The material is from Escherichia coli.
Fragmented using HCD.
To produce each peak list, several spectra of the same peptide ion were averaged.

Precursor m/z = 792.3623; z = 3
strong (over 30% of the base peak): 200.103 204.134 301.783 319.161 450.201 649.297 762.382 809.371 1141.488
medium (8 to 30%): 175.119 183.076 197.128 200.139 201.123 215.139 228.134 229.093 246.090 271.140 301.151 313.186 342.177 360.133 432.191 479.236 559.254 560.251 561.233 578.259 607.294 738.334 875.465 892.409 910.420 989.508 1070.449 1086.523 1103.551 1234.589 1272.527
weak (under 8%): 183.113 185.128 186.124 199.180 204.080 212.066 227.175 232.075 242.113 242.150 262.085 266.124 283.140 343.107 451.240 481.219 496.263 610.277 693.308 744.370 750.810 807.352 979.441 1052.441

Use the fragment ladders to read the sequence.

With m/z 792.3623 and charge 3+, the precursor has a neutral mass of 2374.065 Da.

y-ion series, C-terminus onward, starting at 19.018 (water plus a proton):
y2 204.134: +185.116 = a gap that fits G + K (order open)
y3 319.161: +115.027 = tentatively D
y4 450.201: +131.040 = M
y5 578.259: +128.058 = Q
y6 649.297: +71.038 = A
y7 762.382: +113.085 = L/I
y8 875.465: +113.083 = L/I
y9 989.508: +114.043 = N
y10 1103.551: +114.043 = N
y11 1234.589: +131.038 = M
Mass difference, last y ion to MH+: 1140.48 = a gap (residues unknown)

b series, read from the N-terminus, starting from a proton (1.007):
b2 200.103: +199.096 = a gap that fits A + Q (order open)
b3 271.140: +71.037 = A
b4 342.177: +71.037 = A
b5 479.236: +137.059 = H
b6 607.294: +128.058 = Q
b7 738.334: +131.040 = M
b8 809.371: +71.037 = A
b9 910.420: +101.049 = T
b ion 1070.449: +160.029 = a gap that fits C + G (order open)
b ion 1141.488: +71.039 = A
b ion 1272.527: +131.039 = M

Result: [199.096 Da]AAHQMAT[160.029 Da]AMNNLLAQM[115.027 Da][185.116 Da], incomplete where a mass is shown. L stands for leucine or isoleucine, which have the same mass.

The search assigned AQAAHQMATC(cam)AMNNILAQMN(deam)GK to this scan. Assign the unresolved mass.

AQ weighs 199.096, for the gap of 199.096.
C(cam) weighs 160.031, for the gap of 160.029.
N(deam) weighs 115.027, for the gap of 115.027.
GK weighs 185.116, for the gap of 185.116.
Peptide mass: 2374.065 Da (calculated).

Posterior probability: 99%
Peak labels: y7 762.382, y6 649.297, y3 319.161, y2 204.134, y4 450.201, b2 200.103, b8 809.371, b11 1141.488, y5 578.259, b7 738.334, y8 875.465, y10 1103.551, b6 607.294, b9 910.420, b9-H2O 892.409, NN internal 229.093, b4 342.177, y5-NH3 561.233, y9 989.508, NI-CO internal 200.139, LAQ internal 313.186, b5 479.236, b12 1272.527, b2-NH3 183.076, b10 1070.449, b3 271.140, NI internal 228.134, MNN internal 360.133, y4-H2O 432.191, MN internal 246.090, y10-NH3 1086.523, y11 1234.589, y3-H2O 301.151, C(cam)A internal 232.075, y2-H2O 186.124, IL-CO internal 199.180, b14^2 750.810, LA internal 185.128, HQ internal 266.124, b15^2 807.352, IL internal 227.175, TC(cam) internal 262.085, b10-H2O 1052.441, a5 451.240, C(cam)A-CO internal 204.080